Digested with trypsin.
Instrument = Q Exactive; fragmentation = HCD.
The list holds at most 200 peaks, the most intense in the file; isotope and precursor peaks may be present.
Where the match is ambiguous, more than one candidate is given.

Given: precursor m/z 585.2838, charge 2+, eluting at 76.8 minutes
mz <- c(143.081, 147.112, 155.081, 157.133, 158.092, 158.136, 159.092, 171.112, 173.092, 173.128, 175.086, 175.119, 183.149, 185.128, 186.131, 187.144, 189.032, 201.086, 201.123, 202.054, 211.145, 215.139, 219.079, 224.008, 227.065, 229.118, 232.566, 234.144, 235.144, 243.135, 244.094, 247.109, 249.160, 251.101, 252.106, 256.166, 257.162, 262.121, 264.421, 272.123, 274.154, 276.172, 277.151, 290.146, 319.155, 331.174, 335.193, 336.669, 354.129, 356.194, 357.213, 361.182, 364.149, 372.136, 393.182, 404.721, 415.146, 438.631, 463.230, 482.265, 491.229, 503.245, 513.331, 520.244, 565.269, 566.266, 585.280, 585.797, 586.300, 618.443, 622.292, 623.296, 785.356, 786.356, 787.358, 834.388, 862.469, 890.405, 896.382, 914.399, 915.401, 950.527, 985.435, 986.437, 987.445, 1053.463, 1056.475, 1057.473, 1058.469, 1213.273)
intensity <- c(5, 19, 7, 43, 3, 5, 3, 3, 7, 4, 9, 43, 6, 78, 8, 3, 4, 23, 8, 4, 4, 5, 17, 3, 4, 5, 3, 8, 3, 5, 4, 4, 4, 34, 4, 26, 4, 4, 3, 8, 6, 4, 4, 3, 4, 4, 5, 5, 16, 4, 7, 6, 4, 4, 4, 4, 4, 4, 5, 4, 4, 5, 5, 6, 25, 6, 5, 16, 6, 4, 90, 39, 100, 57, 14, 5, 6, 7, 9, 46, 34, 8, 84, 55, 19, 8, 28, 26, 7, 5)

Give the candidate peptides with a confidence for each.
LAAEYGGFADR
Match probability: 99%

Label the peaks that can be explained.
mz,ion
143.081,internal AA
157.133,a2
158.092,y1-NH3
158.136,a2+i
173.092,internal AE-CO
175.119,y1
185.128,b2
186.131,b2+i
201.086,internal AE
256.166,b3
272.123,internal AAE
290.146,y2
361.182,y3
364.149,internal AEY
393.182,y7^2
491.229,y4-NH3
565.269,y5
585.280,p^2
622.292,y6
623.296,y6+i
785.356,y7
786.356,y7+i
787.358,y7+2i
896.382,y8-H2O
914.399,y8
915.401,y8+i
985.435,y9
986.437,y9+i
987.445,y9+2i
1056.475,y10
1057.473,y10+i
1058.469,y10+2i

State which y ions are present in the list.
y1, y2, y3, y5, y6, y7, y8, y9 and y10.

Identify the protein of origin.
Small ribosomal subunit protein eS19 (rps19e, R9T652, Methanomassiliicoccus intestinalis), residues 73 to 83.

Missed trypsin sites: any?
None present.